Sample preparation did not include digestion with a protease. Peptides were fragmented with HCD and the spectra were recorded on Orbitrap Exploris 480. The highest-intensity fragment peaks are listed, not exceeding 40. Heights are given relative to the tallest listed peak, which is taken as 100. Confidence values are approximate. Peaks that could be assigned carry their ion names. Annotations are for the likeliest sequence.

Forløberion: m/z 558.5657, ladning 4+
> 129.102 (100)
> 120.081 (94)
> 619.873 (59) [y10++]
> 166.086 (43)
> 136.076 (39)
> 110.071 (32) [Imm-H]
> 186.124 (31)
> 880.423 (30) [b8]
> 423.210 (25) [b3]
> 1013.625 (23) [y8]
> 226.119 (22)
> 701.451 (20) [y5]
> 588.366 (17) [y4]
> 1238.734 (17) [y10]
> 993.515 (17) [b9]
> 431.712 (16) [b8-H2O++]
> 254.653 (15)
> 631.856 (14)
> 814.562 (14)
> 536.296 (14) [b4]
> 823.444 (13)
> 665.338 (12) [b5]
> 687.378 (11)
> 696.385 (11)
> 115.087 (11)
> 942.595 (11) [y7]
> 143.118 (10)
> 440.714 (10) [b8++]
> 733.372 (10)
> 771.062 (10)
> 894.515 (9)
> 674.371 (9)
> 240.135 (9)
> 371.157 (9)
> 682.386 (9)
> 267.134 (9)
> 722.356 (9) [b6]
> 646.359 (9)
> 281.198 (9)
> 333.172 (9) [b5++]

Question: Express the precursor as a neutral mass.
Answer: The neutral mass is 2230.234 Da, from (m/z − 1.00728) × 4.

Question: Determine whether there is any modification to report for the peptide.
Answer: Modifications to report: none.

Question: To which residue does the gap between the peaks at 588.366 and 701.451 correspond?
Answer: The interval measures 113.085 and matches leucine or isoleucine (L/I), residue mass 113.084.

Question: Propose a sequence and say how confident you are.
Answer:
* RHEIEGTGLPQAQLLWRKV (almost certain, 99%)

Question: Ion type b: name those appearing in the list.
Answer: b3, b4, b5, b6, b8 and b9.

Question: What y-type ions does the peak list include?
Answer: y4, y5, y7, y8 and y10.